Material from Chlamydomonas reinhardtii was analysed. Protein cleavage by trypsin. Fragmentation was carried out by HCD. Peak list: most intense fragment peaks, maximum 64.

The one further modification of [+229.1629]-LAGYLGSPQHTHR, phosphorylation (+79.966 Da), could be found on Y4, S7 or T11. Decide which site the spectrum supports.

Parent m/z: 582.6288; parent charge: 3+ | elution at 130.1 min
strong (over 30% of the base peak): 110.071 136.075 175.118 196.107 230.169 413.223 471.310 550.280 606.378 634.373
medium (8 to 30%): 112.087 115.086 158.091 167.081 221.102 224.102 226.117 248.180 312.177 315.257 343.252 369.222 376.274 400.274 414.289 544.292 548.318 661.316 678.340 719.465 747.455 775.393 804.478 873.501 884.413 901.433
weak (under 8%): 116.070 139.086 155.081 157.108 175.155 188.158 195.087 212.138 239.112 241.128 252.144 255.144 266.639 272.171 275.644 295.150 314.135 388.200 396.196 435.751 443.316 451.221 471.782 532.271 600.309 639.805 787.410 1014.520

The site is S7, that is, [+229.1629]-LAGYLGS[+79.9663]PQHTHR. The observation of b4 at 634.373, b5 at 747.455 and b6 at 804.478 is consistent with S7 and inconsistent with Y4. Take y3 at 413.223, y4 at 550.280 and y5 at 678.340: this evidence fits S7 and not T11.

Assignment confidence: almost certain, 99%
Explained peaks: immonium H at 110.07; immonium R-NH3 at 112.09; immonium Y at 136.08; y1-H2O at 157.11; y1-NH3 at 158.09; y1 at 175.12; int HT-H2O at 221.10; int PQ at 226.12; whole tag at 230.17; int HT at 239.11; y4-H2O++ at 266.64; y4++ at 275.64; y2-NH3 at 295.15; y2 at 312.18; a1 at 315.26; b1 at 343.25; y6++ at 388.20; y3-NH3 at 396.20; y3 at 413.22; b2 at 414.29; a3 at 443.32; y8-H3PO4++ at 451.22; b3 at 471.31; y4-H2O at 532.27; y4 at 550.28; a4 at 606.38; b4 at 634.37; y5-NH3 at 661.32; y5 at 678.34; a5 at 719.47; b5 at 747.46; y6 at 775.39; b6 at 804.48; b7-H3PO4 at 873.50; y8-H3PO4 at 901.43; y9-H3PO4 at 1014.52